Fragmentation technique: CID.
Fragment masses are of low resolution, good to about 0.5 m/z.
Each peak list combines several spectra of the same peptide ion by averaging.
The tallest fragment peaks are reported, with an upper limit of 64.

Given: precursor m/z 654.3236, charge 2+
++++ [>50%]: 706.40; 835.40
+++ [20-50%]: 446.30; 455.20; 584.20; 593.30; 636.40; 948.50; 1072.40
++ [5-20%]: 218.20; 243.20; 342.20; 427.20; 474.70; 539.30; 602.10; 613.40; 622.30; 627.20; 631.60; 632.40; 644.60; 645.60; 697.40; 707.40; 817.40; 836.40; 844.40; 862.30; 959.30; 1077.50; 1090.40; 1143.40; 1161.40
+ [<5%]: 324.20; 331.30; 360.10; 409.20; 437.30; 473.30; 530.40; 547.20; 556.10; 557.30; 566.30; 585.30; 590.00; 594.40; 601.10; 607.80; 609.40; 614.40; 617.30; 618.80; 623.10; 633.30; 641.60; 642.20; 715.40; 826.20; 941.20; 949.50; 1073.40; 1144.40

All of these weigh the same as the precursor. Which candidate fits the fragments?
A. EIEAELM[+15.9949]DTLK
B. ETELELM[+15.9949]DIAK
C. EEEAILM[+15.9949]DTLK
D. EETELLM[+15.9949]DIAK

Which one? B, ETELELM[+15.9949]DIAK. Compare the matched b and y ions: 4 for A, 18 for B, 3 for C and 14 for D.

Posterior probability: 99%
Peak annotations: 218.20 y2 | 331.30 y3 | 342.20 b3-18 | 360.10 b3 | 446.30 y4 | 455.20 b4-18 | 473.30 b4 | 474.70 y8^2 | 539.30 y9^2 | 584.20 b5-18 | 585.30 b5-18 13C | 593.30 y5 | 594.40 y5 13C | 645.60 p-18^2 | 697.40 b6-18 | 706.40 y6 | 707.40 y6 13C | 715.40 b6 | 817.40 y7-18 | 835.40 y7 | 836.40 y7 13C | 844.40 b7-18 | 862.30 b7 | 948.50 y8 | 959.30 b8-18 | 1072.40 b9-18 | 1073.40 b9-18 13C | 1077.50 y9 | 1090.40 b9 | 1143.40 b10-18 | 1144.40 b10-18 13C | 1161.40 b10